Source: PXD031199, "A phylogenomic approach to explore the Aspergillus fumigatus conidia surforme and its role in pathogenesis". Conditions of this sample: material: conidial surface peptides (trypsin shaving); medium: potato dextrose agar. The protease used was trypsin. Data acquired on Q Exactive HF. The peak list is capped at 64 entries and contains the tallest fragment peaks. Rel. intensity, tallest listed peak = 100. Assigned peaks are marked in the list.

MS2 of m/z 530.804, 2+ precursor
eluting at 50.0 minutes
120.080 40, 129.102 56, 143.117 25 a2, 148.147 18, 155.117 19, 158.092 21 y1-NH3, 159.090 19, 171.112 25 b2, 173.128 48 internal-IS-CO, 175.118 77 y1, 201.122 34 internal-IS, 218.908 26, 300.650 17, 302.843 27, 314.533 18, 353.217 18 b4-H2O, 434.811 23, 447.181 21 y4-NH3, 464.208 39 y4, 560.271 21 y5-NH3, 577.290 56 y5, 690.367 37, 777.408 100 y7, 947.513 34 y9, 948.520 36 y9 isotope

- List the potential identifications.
  IGISLISSDR
Estimated confidence: confident
Other possibilities: none

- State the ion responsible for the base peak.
  That's y7 at m/z 777.408, in other words the last 7 residues (SLISSDR), charge 1+.